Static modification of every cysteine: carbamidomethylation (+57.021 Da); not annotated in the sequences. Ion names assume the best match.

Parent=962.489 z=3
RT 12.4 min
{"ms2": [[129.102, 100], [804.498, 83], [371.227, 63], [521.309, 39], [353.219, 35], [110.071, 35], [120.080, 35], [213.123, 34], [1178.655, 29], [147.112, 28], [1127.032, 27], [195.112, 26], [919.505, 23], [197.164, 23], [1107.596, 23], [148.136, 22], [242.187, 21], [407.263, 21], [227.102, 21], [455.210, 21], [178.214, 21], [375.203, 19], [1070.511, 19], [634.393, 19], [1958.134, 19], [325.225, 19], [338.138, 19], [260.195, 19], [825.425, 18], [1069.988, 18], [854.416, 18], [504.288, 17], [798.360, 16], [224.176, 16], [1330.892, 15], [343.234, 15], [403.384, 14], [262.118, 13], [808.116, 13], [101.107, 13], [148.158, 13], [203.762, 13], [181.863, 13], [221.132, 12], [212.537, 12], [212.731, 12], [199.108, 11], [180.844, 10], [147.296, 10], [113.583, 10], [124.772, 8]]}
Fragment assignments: 147.112 (y1) | 260.195 (y2) | 407.263 (y3) | 521.309 (y4) | 634.393 (y5) | 804.498 (y7) | 242.187 (b2) | 371.227 (b3) | 825.425 (b7) | 1069.988 (b21 2+) | 129.102 (y1-H2O) | 504.288 (y4-NH3) | 224.176 (b2-H2O) | 353.219 (b3-H2O) | 101.107 (a1) | 343.234 (a3) | 199.108 (internal EP-CO) | 227.102 (internal EP) | 262.118 (internal NF) | 375.203 (internal INF) | 455.210 (internal PELD) | 110.071 (imm(H)) | 120.080 (imm(F))
Sequence: KIEPELDGSSPVTSHDSSTNGLINFIK (confidence 0.90)
PTMs: none; Calculated mass: 2884.4454 Da; Matched intensity: 58%; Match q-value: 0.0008

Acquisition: Proteolysis was carried out with trypsin. Measured on Orbitrap Fusion Lumos.